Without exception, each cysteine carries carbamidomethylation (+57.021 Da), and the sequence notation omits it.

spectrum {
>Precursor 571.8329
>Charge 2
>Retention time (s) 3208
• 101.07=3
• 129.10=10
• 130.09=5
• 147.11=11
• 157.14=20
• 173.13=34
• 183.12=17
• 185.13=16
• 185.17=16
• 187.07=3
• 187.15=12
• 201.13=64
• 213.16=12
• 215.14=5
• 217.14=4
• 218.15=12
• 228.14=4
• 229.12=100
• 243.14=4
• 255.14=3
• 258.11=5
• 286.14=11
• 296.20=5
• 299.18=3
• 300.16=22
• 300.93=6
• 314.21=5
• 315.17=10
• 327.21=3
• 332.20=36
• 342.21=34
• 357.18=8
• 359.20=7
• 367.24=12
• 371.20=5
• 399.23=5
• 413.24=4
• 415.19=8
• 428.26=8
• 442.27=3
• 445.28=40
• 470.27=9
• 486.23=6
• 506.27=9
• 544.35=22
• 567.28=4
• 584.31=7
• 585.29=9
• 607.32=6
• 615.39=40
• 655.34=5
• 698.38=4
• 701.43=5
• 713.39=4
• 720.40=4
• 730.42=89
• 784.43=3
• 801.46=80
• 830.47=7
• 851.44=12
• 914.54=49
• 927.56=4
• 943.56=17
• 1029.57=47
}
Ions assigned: 129.10 (y1-H2O) | 130.09 (y1-NH3) | 147.11 (y1) | 157.14 (int(LA-CO)) | 185.13 (int(LA)) | 185.17 (int(VL-CO)) | 187.07 (int(AD)) | 201.13 (a2) | 213.16 (int(VL)) | 218.15 (y2) | 228.14 (int(LN)) | 229.12 (b2) | 258.11 (int(ADA)) | 286.14 (int(DAV)) | 300.16 (int(DLA)) | 314.21 (a3) | 315.17 (y3-NH3) | 327.21 (int(VLN)) | 332.20 (y3) | 342.21 (b3) | 357.18 (int(ADAV)) | 371.20 (int(LADA)) | 399.23 (int(DAVL)) | 413.24 (b4) | 415.19 (int(DLAD)) | 428.26 (y4-NH3) | 445.28 (y4) | 544.35 (y5) | 615.39 (y6) | 698.38 (b7) | 713.39 (y7-NH3) | 730.42 (y7) | 784.43 (y8-NH3) | 801.46 (y8) | 914.54 (y9) | 1029.57 (y10)
Peptide call: IDLADAVLNAK (0.99)
Elemental formula: C50H87N13O17
Calculated monoisotopic mass: 1141.6343 Da
Intensity explained: 78%
Cleavages seen: 10 of 10
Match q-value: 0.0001
Order not fixed by the main ion series: none

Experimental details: Sample details: material: bacterial cells; medium: meat simulation medium; time: exponential growth phase. Peptides were produced with trypsin as the protease. Tandem mass spectra were obtained on Q Exactive HF-X by means of HCD fragmentation.